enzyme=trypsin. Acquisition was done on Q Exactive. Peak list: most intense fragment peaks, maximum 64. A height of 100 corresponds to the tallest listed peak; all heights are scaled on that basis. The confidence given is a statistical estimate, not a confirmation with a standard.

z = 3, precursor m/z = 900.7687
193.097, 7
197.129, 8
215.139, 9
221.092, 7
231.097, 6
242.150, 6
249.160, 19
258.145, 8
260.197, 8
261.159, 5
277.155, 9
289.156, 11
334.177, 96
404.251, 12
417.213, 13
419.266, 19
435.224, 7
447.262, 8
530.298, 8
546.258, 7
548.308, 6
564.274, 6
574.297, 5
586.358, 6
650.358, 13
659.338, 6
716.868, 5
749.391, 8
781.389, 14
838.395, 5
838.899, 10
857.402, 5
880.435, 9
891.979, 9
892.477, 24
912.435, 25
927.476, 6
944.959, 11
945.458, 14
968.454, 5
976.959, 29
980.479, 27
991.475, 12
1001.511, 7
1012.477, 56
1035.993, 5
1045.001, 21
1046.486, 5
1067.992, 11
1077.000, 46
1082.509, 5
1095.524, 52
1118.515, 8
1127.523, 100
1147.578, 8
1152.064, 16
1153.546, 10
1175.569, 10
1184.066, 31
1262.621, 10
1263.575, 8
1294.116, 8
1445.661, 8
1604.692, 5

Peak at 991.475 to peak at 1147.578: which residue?
The residue mass of arginine (R) is 156.101, which matches the gap of 156.103.

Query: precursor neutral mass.
Mass (neutral) 2699.284 Da, computed as (m/z − 1.00728) × 3.

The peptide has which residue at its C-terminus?
K = lysine.

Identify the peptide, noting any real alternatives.
1. LGYLTEAEFDEWVRPEDM(ox)VGSLK, 0.99

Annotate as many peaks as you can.
193.097 int GY-28
197.129 int LT-18
215.139 int LT
221.092 int GY
231.097 int TE
249.160 int YL-28
258.145 int GSL
260.197 y2
277.155 int YL
334.177 b3
404.251 y4
419.266 a4
435.224 int GYLT
447.262 b4
530.298 b5-18
548.308 b5
574.297 y10^2
586.358 y6-64
650.358 y6
659.338 b6-18
716.868 y12^2
749.391 y13-64^2
781.389 y13^2
838.899 y14^2
880.435 y15-64^2
912.435 y15^2
927.476 y9-64
944.959 y16-64^2
945.458 y16-64^2 M+1
968.454 b16^2
976.959 y16^2
980.479 y17-64^2
991.475 y9
1012.477 y17^2
1045.001 y18-64^2
1067.992 y18-18^2
1077.000 y18^2
1095.524 y19-64^2
1118.515 y19-18^2
1127.523 y19^2
1147.578 y10
1152.064 y20-64^2
1184.066 y20^2
1294.116 y22^2